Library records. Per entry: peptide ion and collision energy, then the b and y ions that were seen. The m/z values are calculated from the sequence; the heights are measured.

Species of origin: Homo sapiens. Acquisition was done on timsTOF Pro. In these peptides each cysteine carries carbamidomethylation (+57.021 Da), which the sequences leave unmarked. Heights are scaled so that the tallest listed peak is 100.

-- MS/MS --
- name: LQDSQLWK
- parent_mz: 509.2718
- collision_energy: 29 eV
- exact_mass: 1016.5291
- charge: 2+
Peak | peak_mz | I | Ion
1 | 333.192 | 100 | y2
2 | 357.177 | 61 | b3
3 | 444.209 | 48 | b4
4 | 446.276 | 48 | y3
5 | 572.267 | 36 | b5
6 | 574.335 | 34 | y4
7 | 661.367 | 38 | y5
8 | 685.352 | 30 | b6
9 | 776.394 | 46 | y6
10 | 871.431 | 26 | b7
11 | 904.452 | 38 | y7

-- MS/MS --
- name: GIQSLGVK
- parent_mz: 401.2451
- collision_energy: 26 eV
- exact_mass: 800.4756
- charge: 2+
Peak | peak_mz | I | Ion
1 | 299.171 | 90 | b3
2 | 303.203 | 100 | y3
3 | 386.203 | 53 | b4
4 | 416.287 | 59 | y4
5 | 503.319 | 51 | y5
6 | 631.377 | 27 | y6

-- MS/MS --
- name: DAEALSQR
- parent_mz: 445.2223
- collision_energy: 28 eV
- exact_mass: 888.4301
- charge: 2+
Peak | peak_mz | I | Ion
1 | 303.178 | 53 | y2
2 | 316.114 | 49 | b3
3 | 390.210 | 43 | y3
4 | 503.294 | 45 | y4
5 | 574.331 | 100 | y5
6 | 703.373 | 36 | y6

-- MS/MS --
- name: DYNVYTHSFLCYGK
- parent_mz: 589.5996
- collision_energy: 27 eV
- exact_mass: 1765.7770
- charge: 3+
Peak | peak_mz | I | Ion
1 | 279.098 | 52 | b2
2 | 367.198 | 17 | y3
3 | 393.140 | 34 | b3
4 | 447.193 | 31 | b7 2+
5 | 492.209 | 13 | b4
6 | 527.228 | 40 | y4
7 | 556.763 | 67 | y9 2+
8 | 638.295 | 70 | y10 2+
9 | 640.312 | 23 | y5
10 | 687.829 | 50 | y11 2+
11 | 744.851 | 39 | y12 2+
12 | 787.381 | 100 | y6
13 | 874.413 | 40 | y7
14 | 1011.472 | 55 | y8
15 | 1112.519 | 30 | y9
16 | 1275.583 | 29 | y10

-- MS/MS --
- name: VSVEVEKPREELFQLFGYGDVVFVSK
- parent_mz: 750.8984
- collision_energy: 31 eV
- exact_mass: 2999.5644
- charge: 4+
Peak | peak_mz | I | Ion
1 | 333.213 | 39 | y3
2 | 415.219 | 49 | b4
3 | 507.269 | 52 | y9 2+
4 | 579.350 | 32 | y5
5 | 609.314 | 57 | y11 2+
6 | 643.330 | 13 | b6
7 | 698.378 | 44 | b12 2+
8 | 771.912 | 43 | b13 2+
9 | 793.445 | 5 | y7
10 | 835.941 | 50 | b14 2+
11 | 850.467 | 100 | y8
12 | 892.483 | 46 | b15 2+
13 | 966.017 | 45 | b16 2+
14 | 1013.530 | 46 | y9
15 | 1070.552 | 32 | y10
16 | 1162.084 | 44 | b20 2+

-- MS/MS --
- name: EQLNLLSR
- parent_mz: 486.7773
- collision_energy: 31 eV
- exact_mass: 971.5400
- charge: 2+
Peak | peak_mz | I | Ion
1 | 262.151 | 100 | y2
2 | 375.235 | 78 | y3
3 | 488.319 | 83 | y4
4 | 602.362 | 48 | y5
5 | 715.446 | 97 | y6
6 | 843.505 | 69 | y7

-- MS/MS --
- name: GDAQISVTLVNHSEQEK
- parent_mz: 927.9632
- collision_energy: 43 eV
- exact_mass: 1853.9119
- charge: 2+
Peak | peak_mz | I | Ion
1 | 244.093 | 100 | b3
2 | 276.155 | 77 | y2
3 | 372.151 | 61 | b4
4 | 485.235 | 88 | b5
5 | 572.267 | 70 | b6
6 | 620.289 | 61 | y5
7 | 671.336 | 70 | b7
8 | 757.348 | 77 | y6
9 | 871.390 | 49 | y7
10 | 970.459 | 76 | y8
11 | 984.536 | 84 | b10
12 | 1083.543 | 56 | y9
13 | 1184.591 | 71 | y10
14 | 1370.691 | 67 | y12

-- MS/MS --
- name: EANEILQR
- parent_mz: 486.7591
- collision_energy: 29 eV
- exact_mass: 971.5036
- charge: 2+
Peak | peak_mz | I | Ion
1 | 303.178 | 32 | y2
2 | 315.130 | 14 | b3
3 | 416.262 | 100 | y3
4 | 444.173 | 13 | b4
5 | 529.346 | 25 | y4
6 | 658.388 | 12 | y5
7 | 772.431 | 11 | y6
8 | 843.468 | 25 | y7

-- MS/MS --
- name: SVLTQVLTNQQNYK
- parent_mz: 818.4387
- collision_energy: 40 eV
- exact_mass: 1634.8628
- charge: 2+
Peak | peak_mz | I | Ion
1 | 300.192 | 50 | b3
2 | 310.176 | 75 | y2
3 | 401.239 | 49 | b4
4 | 424.219 | 100 | y3
5 | 529.298 | 80 | b5
6 | 552.278 | 56 | y4
7 | 628.366 | 60 | b6
8 | 680.336 | 73 | y5
9 | 741.451 | 42 | b7
10 | 794.379 | 56 | y6
11 | 895.427 | 77 | y7
12 | 1008.511 | 70 | y8
13 | 1107.579 | 35 | y9
14 | 1235.638 | 66 | y10
15 | 1336.686 | 30 | y11

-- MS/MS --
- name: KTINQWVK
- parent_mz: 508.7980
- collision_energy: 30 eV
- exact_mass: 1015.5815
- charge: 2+
Peak | peak_mz | I | Ion
1 | 246.181 | 71 | y2
2 | 432.261 | 65 | y3
3 | 457.277 | 42 | b4
4 | 585.336 | 36 | b5
5 | 674.362 | 65 | y5
6 | 771.415 | 39 | b6
7 | 787.446 | 100 | y6
8 | 870.483 | 42 | b7
9 | 888.494 | 35 | y7

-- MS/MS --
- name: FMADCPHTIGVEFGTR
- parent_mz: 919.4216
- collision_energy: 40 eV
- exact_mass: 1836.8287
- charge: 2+
Peak | peak_mz | I | Ion
1 | 350.153 | 100 | b3
2 | 465.180 | 38 | b4
3 | 859.323 | 50 | b7
4 | 960.370 | 68 | b8
5 | 979.521 | 59 | y9
6 | 1116.580 | 38 | y10
7 | 1213.632 | 59 | y11
8 | 1358.587 | 39 | b12